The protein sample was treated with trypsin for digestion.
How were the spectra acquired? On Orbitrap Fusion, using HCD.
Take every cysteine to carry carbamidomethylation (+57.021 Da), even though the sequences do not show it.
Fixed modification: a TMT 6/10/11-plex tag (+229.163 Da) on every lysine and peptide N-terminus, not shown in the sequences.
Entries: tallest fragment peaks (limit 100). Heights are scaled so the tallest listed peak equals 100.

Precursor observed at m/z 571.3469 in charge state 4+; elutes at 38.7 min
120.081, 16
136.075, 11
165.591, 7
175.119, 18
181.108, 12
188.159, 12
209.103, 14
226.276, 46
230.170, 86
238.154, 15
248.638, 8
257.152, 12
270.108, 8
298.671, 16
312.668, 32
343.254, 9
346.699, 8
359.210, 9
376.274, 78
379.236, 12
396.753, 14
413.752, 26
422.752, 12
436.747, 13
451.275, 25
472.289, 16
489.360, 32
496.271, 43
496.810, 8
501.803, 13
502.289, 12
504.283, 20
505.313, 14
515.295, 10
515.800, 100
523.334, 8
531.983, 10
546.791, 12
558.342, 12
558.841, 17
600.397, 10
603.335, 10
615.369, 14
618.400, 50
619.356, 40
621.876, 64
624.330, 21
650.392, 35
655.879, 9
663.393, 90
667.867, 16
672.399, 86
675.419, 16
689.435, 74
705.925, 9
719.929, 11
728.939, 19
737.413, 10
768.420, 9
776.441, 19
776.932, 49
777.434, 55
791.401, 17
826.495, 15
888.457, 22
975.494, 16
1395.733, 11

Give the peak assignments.
  181.108 internal HA-CO
  209.103 internal HA
  230.170 whole tag
  376.274 y1
  413.752 y5++
  451.275 b4++
  489.360 y2
  515.800 b5++
  531.983 b10+++
  600.397 y3-H2O
  618.400 y3
  621.876 b7++
  663.393 b8-H2O++
  672.399 b8++
  689.435 y4
  719.929 b9-H2O++
  728.939 b9++
  826.495 y5

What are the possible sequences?
KGQEEIVTLHAEIK (firm)

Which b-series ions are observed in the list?
b4, b5, b7, b8, b9 and b10.

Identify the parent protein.
Uveal autoantigen with coiled-coil domains and ankyrin repeats (UACA, Q9BZF9), residues 955 to 968.

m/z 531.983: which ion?
The signal at m/z 531.983 corresponds to b10+++, namely the first 10 residues (KGQEEIVTLH), charge 3+.